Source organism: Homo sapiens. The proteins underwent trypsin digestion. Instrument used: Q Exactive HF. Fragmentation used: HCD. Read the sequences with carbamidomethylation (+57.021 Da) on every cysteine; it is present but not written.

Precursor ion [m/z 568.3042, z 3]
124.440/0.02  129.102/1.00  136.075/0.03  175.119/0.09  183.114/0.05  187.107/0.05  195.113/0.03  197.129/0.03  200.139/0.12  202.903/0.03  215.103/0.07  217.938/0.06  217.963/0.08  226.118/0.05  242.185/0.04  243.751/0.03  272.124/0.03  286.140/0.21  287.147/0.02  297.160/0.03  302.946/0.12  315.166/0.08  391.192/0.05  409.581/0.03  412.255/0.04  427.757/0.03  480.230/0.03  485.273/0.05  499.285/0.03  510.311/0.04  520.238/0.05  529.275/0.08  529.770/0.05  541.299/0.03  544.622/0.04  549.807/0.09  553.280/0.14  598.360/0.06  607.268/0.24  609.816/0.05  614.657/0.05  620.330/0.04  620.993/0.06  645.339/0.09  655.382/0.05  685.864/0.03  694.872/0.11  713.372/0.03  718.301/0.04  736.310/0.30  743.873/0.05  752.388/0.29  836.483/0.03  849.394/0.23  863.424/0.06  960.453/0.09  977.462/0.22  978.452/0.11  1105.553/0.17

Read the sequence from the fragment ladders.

At charge 3+, a precursor m/z of 568.3042 gives a neutral mass of 1701.891 Da.

Reading from the C-terminal end, the y series starts at water plus a proton (19.018):
y1 175.119: +156.101 = R
y3 391.192: +216.073 = perhaps D + T, or E + S (order unknown)
y4 520.238: +129.046 = E
y5 607.268: +87.030 = S
y6 736.310: +129.042 = E
y7 849.394: +113.084 = L/I
y8 977.462: +128.068 = Q
y9 1105.553: +128.091 = K
Remaining mass between the last y ion and MH+: 597.35 = a gap that this step does not resolve

b ladder (N-terminus first), start = proton (1.007):
b2 200.139: +199.132 = perhaps A + K (order unknown)
b3 315.166: +115.027 = D
b5 485.273: +170.107 = perhaps A + V, or G + L/I (order unknown)
b6 598.360: +113.087 = L/I

Sequence with mass gaps: <199.132>D<170.107>LKQLESE<216.073>R. L is written for L/I.

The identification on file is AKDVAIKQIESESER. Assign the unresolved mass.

The gap of 199.132 is AK, calculated 199.132.
The gap of 170.107 is VA, calculated 170.106.
The gap of 216.073 is SE, calculated 216.075.
The whole peptide comes to 1701.890 Da, against 1701.891 measured.

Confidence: very strong, 99%
Peak identities: 736.310 y6+; 752.388 y13++; 607.268 y5+; 849.394 y7+; 977.462 y8+; 286.140 int(DVA); 1105.553 y9+; 553.280 y9++; 200.139 b2+; 694.872 y12++; 645.339 y11++; 175.119 y1+; 315.166 b3+; 215.103 int(DV); 598.360 b6+; 391.192 y3+; 743.873 y13-NH3++; 187.107 int(DV-CO); 183.114 b2-NH3+; 520.238 y4+; 609.816 y10++; 485.273 b5+; 544.622 y14+++; 242.185 int(IK); 718.301 y6-H2O+; 685.864 y12-H2O++; 427.757 b8++; 480.230 y8-H2O++; 297.160 b3-H2O+; 499.285 int(KQIE)